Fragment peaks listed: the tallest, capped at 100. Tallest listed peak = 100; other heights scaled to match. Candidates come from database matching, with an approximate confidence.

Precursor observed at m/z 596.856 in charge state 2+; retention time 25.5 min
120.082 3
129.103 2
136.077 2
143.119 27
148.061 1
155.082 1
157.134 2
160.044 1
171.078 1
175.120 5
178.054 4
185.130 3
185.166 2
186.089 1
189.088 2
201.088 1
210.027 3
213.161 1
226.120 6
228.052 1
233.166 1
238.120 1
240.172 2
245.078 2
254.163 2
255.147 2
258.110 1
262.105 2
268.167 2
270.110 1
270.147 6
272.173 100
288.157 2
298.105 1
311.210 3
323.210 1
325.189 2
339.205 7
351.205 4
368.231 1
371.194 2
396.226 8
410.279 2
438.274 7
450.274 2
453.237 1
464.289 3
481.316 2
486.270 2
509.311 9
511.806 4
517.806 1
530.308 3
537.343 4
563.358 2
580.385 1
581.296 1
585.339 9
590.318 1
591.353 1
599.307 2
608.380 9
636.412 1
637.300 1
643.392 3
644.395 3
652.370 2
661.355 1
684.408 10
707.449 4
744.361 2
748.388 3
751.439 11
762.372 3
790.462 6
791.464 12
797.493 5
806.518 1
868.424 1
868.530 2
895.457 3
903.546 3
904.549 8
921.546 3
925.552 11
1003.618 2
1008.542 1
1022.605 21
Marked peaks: [(175.120, "y1 +R"), (272.173, "y2 +P"), (486.270, "y4 +VD"), (585.339, "y5 +V"), (684.408, "y6 +V"), (797.493, "y7 +L"), (868.530, "y8 +A"), (925.552, "y9 +G"), (1022.605, "y10 +P"), (511.806, "y10 2+"), (268.167, "b2 +(+57.02)-LP"), (325.189, "b3 +G"), (396.226, "b4 +A"), (509.311, "b5 +L"), (608.380, "b6 +V"), (707.449, "b7 +V"), (806.518, "b8 +V"), (921.546, "b9 +D"), (254.163, "y2-H2O"), (255.147, "y2-NH3"), (143.119, "a1"), (240.172, "a2"), (368.231, "a4"), (481.316, "a5"), (580.385, "a6"), (155.082, "int PG"), (157.134, "int AL-CO"), (185.130, "int AL"), (185.166, "int LV-CO"), (213.161, "int LV"), (226.120, "int PGA"), (339.205, "int PGAL"), (438.274, "int PGALV"), (537.343, "int PGALVV")]
Sequences that fit:
  (+57.02)-LPGALVVVDPR, probability 90%
Molecular formula: C54H93N15O15
Theoretical neutral mass: 1191.6976 Da
Explained intensity: 67%
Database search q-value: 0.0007
Protein match: Small ribosomal subunit protein uS2 (rpsB, Q1Q2J5)
Location: 157-167
Taxon: Kuenenia stuttgartiensis
Residues the ladder does not order: none

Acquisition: Species: Candidatus Kuenenia stuttgartensis. Cell extract of the anammox bacterium Kuenenia stuttgartiensis strain CSTR1 was separated by size exclusion chromatography into 0.5 mL fractions. Each fraction and the crude extract were analysed by shotgun proteomics to map protein elution profiles. Sample details: run type: fraction series; strain: CSTR1; material: cell extract; extract: size exclusion fraction F3 (0.5 mL); fraction: F3. The digest was prepared with trypsin. Acquired on Orbitrap Fusion with HCD.